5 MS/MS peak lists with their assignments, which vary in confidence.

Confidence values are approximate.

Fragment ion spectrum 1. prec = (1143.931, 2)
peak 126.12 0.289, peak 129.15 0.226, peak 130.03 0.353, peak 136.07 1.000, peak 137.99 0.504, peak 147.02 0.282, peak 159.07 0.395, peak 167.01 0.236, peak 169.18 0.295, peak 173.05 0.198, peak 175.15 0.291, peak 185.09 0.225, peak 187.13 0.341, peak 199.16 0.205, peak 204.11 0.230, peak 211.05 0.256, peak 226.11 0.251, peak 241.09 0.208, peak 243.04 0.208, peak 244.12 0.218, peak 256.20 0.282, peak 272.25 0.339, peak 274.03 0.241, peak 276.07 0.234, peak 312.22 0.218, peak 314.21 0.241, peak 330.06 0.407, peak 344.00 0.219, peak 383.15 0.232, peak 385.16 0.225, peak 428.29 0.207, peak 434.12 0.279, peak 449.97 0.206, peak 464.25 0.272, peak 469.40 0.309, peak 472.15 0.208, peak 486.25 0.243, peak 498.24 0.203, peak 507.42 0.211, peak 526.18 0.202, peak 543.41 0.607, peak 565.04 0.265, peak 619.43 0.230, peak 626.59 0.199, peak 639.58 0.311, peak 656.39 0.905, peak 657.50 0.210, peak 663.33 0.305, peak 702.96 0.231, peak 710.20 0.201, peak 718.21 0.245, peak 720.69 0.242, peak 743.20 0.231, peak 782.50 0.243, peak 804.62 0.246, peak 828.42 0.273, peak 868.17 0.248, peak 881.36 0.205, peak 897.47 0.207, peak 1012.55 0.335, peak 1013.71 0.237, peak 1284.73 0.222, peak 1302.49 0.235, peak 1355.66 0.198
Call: SVST(+79.97)PS(+79.97)DAGSQDS(+79.97)GDLGPLTR (40%) or SVS(+79.97)T(+79.97)PSDAGSQDS(+79.97)GDLGPLTR (35%) or SVS(+79.97)TPS(+79.97)DAGSQDS(+79.97)GDLGPLTR (10%) or S(+79.97)VST(+79.97)PSDAGSQDS(+79.97)GDLGPLTR (5%)
Localization is not certain.
Observed mass: 2285.847 Da
Identified fragments (first sequence):
peak 126.12 0.289 = unknown, peak 129.15 0.226 = unknown, peak 130.03 0.353 = unknown, peak 136.07 1.000 = unknown, peak 137.99 0.504 = unknown, peak 147.02 0.282 = unknown, peak 159.07 0.395 = a2, peak 167.01 0.236 = unknown, peak 169.18 0.295 = b2-18, peak 173.05 0.198 = unknown, peak 175.15 0.291 = y1, peak 185.09 0.225 = unknown, peak 187.13 0.341 = b2, peak 199.16 0.205 = unknown, peak 204.11 0.230 = unknown, peak 211.05 0.256 = unknown, peak 226.11 0.251 = unknown, peak 241.09 0.208 = unknown, peak 243.04 0.208 = unknown, peak 244.12 0.218 = unknown, peak 256.20 0.282 = b3-18, peak 272.25 0.339 = unknown, peak 274.03 0.241 = b3, peak 276.07 0.234 = y2, peak 312.22 0.218 = unknown, peak 314.21 0.241 = unknown, peak 330.06 0.407 = unknown, peak 344.00 0.219 = unknown, peak 383.15 0.232 = unknown, peak 385.16 0.225 = unknown, peak 428.29 0.207 = unknown, peak 434.12 0.279 = unknown, peak 449.97 0.206 = unknown, peak 464.25 0.272 = unknown, peak 469.40 0.309 = unknown, peak 472.15 0.208 = unknown, peak 486.25 0.243 = y4, peak 498.24 0.203 = unknown, peak 507.42 0.211 = unknown, peak 526.18 0.202 = unknown, peak 543.41 0.607 = y5, peak 565.04 0.265 = unknown, peak 619.43 0.230 = unknown, peak 626.59 0.199 = unknown, peak 639.58 0.311 = unknown, peak 656.39 0.905 = y6, peak 657.50 0.210 = y6 13C, peak 663.33 0.305 = y12^2, peak 702.96 0.231 = unknown, peak 710.20 0.201 = unknown, peak 718.21 0.245 = unknown, peak 720.69 0.242 = unknown, peak 743.20 0.231 = unknown, peak 782.50 0.243 = unknown, peak 804.62 0.246 = unknown, peak 828.42 0.273 = y8, peak 868.17 0.248 = unknown, peak 881.36 0.205 = unknown, peak 897.47 0.207 = y9-98, peak 1012.55 0.335 = y10-98, peak 1013.71 0.237 = y10-98 13C, peak 1284.73 0.222 = y13-98, peak 1302.49 0.235 = unknown, peak 1355.66 0.198 = y14-98

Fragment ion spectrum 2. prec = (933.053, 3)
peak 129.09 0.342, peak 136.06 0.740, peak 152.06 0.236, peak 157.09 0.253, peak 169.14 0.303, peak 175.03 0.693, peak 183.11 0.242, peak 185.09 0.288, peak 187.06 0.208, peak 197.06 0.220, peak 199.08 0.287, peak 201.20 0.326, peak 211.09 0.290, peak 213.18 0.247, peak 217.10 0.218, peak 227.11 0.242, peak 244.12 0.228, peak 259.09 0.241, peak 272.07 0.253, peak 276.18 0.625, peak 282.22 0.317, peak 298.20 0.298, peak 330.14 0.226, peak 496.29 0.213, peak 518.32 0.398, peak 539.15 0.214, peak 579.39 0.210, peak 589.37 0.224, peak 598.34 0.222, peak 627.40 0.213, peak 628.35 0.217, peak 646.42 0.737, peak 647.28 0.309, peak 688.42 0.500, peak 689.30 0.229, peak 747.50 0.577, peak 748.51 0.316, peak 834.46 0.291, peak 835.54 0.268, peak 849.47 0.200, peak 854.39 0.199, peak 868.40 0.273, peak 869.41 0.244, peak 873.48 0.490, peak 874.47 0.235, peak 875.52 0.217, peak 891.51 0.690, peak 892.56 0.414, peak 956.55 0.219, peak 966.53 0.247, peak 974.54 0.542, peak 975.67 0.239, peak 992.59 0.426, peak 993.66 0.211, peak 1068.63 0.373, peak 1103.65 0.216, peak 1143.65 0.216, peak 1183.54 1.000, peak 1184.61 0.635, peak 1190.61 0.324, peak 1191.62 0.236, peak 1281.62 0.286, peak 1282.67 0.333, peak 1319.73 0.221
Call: SDISERPS(+79.97)VDDVES(+79.97)ETGSTGALETR (45%) or S(+79.97)DISERPSVDDVES(+79.97)ETGSTGALETR (25%) or SDISERPS(+79.97)VDDVESET(+79.97)GSTGALETR (10%) or SDIS(+79.97)ERPSVDDVES(+79.97)ETGSTGALETR (5%)
Localization is not certain.
Observed mass: 2796.137 Da
Identified fragments (first sequence):
peak 129.09 0.342 = unknown, peak 136.06 0.740 = unknown, peak 152.06 0.236 = unknown, peak 157.09 0.253 = y1-18, peak 169.14 0.303 = unknown, peak 175.03 0.693 = y1 or a2, peak 183.11 0.242 = unknown, peak 185.09 0.288 = b2-18, peak 187.06 0.208 = unknown, peak 197.06 0.220 = unknown, peak 199.08 0.287 = unknown, peak 201.20 0.326 = unknown, peak 211.09 0.290 = unknown, peak 213.18 0.247 = unknown, peak 217.10 0.218 = unknown, peak 227.11 0.242 = unknown, peak 244.12 0.228 = unknown, peak 259.09 0.241 = unknown, peak 272.07 0.253 = unknown, peak 276.18 0.625 = y2, peak 282.22 0.317 = unknown, peak 298.20 0.298 = b3-18, peak 330.14 0.226 = unknown, peak 496.29 0.213 = unknown, peak 518.32 0.398 = y4, peak 539.15 0.214 = unknown, peak 579.39 0.210 = unknown, peak 589.37 0.224 = y5, peak 598.34 0.222 = unknown, peak 627.40 0.213 = unknown, peak 628.35 0.217 = y6-18, peak 646.42 0.737 = y6, peak 647.28 0.309 = y6 13C, peak 688.42 0.500 = b6, peak 689.30 0.229 = b6 13C, peak 747.50 0.577 = y7, peak 748.51 0.316 = y7 13C, peak 834.46 0.291 = y8, peak 835.54 0.268 = unknown, peak 849.47 0.200 = unknown, peak 854.39 0.199 = b15-98^2 or b8-98, peak 868.40 0.273 = unknown, peak 869.41 0.244 = unknown, peak 873.48 0.490 = unknown, peak 874.47 0.235 = unknown, peak 875.52 0.217 = unknown, peak 891.51 0.690 = y9, peak 892.56 0.414 = y9 13C, peak 956.55 0.219 = unknown, peak 966.53 0.247 = unknown, peak 974.54 0.542 = unknown, peak 975.67 0.239 = unknown, peak 992.59 0.426 = y10, peak 993.66 0.211 = y10 13C, peak 1068.63 0.373 = b10-98, peak 1103.65 0.216 = y11-18, peak 1143.65 0.216 = unknown, peak 1183.54 1.000 = b11-98, peak 1184.61 0.635 = b11-98 13C, peak 1190.61 0.324 = unknown, peak 1191.62 0.236 = unknown, peak 1281.62 0.286 = b11, peak 1282.67 0.333 = b12-98, peak 1319.73 0.221 = y13-98

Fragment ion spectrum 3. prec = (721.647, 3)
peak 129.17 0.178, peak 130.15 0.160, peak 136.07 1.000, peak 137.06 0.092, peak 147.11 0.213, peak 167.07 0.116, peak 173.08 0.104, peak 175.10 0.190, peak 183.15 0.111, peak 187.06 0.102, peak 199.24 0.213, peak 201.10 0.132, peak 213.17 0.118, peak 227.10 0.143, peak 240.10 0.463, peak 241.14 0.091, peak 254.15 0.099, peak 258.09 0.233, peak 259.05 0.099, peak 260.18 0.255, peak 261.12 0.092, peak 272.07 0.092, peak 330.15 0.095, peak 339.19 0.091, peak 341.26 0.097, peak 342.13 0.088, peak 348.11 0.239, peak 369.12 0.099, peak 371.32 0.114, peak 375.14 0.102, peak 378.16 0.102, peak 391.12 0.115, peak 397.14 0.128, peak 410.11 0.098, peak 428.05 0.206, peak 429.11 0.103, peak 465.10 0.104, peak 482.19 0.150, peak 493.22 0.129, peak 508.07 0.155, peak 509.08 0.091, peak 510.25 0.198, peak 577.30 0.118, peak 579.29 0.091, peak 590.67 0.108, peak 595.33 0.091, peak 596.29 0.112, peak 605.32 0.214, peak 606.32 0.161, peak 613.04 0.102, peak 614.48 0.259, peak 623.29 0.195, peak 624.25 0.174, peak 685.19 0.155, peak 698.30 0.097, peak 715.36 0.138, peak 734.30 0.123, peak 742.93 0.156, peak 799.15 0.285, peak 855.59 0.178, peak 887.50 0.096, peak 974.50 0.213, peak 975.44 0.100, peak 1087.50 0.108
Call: no confident match
Observed mass: 2161.919 Da

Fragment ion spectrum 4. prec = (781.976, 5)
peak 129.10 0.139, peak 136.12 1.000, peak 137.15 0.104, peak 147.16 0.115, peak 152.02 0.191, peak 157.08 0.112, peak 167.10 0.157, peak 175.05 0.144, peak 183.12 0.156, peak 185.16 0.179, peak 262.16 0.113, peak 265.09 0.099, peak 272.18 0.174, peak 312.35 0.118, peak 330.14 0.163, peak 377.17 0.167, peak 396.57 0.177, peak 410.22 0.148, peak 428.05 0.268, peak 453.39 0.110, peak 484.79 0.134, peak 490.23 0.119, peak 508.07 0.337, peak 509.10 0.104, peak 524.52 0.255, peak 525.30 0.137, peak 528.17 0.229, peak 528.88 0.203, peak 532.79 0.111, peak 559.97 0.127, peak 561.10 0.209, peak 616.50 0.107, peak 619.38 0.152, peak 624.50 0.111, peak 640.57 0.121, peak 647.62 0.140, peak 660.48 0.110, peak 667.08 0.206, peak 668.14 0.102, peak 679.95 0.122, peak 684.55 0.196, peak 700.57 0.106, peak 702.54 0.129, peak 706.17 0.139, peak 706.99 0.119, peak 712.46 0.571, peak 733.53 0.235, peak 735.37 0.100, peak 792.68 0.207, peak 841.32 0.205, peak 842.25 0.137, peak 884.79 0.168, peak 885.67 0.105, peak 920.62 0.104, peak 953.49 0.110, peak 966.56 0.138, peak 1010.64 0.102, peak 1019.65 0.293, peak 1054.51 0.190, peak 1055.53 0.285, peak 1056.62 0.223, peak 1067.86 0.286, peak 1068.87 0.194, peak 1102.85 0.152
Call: none found
Observed mass: 3904.844 Da

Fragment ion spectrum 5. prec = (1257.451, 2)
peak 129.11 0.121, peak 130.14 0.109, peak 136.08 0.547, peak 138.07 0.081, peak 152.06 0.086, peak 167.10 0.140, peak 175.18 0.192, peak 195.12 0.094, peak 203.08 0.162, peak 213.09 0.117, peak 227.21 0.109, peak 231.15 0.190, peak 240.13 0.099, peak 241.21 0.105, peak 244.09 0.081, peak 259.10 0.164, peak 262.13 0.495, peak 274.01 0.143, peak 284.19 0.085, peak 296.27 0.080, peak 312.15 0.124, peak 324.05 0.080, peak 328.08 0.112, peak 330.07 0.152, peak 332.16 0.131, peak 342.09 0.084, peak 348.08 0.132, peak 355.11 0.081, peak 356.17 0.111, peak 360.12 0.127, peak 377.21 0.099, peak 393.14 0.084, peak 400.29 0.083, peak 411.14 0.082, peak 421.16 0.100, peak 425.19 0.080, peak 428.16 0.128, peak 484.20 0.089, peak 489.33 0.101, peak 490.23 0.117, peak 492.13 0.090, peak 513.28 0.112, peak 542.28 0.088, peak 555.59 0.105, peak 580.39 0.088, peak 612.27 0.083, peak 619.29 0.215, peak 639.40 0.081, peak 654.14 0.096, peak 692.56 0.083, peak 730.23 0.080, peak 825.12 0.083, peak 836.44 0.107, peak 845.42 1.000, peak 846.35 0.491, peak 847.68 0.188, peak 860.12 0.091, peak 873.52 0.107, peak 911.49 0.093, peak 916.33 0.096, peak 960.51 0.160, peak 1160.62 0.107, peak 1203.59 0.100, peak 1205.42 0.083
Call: TEEES(+79.97)ETES(+79.97)EGSVDPEELDSR (35%) or TEEESET(+79.97)ES(+79.97)EGSVDPEELDSR (20%) or TEEESETES(+79.97)EGS(+79.97)VDPEELDSR (15%) or TEEES(+79.97)ET(+79.97)ESEGSVDPEELDSR (10%) or something unlisted (20%)
Localization is not certain.
Observed mass: 2512.887 Da
Identified fragments (first sequence):
peak 129.11 0.121 = unknown, peak 130.14 0.109 = unknown, peak 136.08 0.547 = unknown, peak 138.07 0.081 = unknown, peak 152.06 0.086 = unknown, peak 167.10 0.140 = unknown, peak 175.18 0.192 = y1, peak 195.12 0.094 = unknown, peak 203.08 0.162 = a2, peak 213.09 0.117 = b2-18, peak 227.21 0.109 = unknown, peak 231.15 0.190 = b2, peak 240.13 0.099 = unknown, peak 241.21 0.105 = unknown, peak 244.09 0.081 = unknown, peak 259.10 0.164 = unknown, peak 262.13 0.495 = y2, peak 274.01 0.143 = unknown, peak 284.19 0.085 = unknown, peak 296.27 0.080 = unknown, peak 312.15 0.124 = unknown, peak 324.05 0.080 = unknown, peak 328.08 0.112 = unknown, peak 330.07 0.152 = unknown, peak 332.16 0.131 = a3, peak 342.09 0.084 = b3-18, peak 348.08 0.132 = unknown, peak 355.11 0.081 = unknown, peak 356.17 0.111 = unknown, peak 360.12 0.127 = b3, peak 377.21 0.099 = y3, peak 393.14 0.084 = unknown, peak 400.29 0.083 = unknown, peak 411.14 0.082 = unknown, peak 421.16 0.100 = unknown, peak 425.19 0.080 = unknown, peak 428.16 0.128 = unknown, peak 484.20 0.089 = unknown, peak 489.33 0.101 = b4, peak 490.23 0.117 = y4, peak 492.13 0.090 = unknown, peak 513.28 0.112 = unknown, peak 542.28 0.088 = unknown, peak 555.59 0.105 = unknown, peak 580.39 0.088 = unknown, peak 612.27 0.083 = unknown, peak 619.29 0.215 = y5, peak 639.40 0.081 = unknown, peak 654.14 0.096 = unknown, peak 692.56 0.083 = unknown, peak 730.23 0.080 = unknown, peak 825.12 0.083 = unknown, peak 836.44 0.107 = unknown, peak 845.42 1.000 = y7, peak 846.35 0.491 = y7 13C, peak 847.68 0.188 = unknown, peak 860.12 0.091 = unknown, peak 873.52 0.107 = unknown, peak 911.49 0.093 = unknown, peak 916.33 0.096 = unknown, peak 960.51 0.160 = y8, peak 1160.62 0.107 = unknown, peak 1203.59 0.100 = y11, peak 1205.42 0.083 = unknown

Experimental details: Source species: Mus musculus. Instrument = Orbitrap Fusion Lumos. MS2 resolution: low (0.5 m/z tolerance).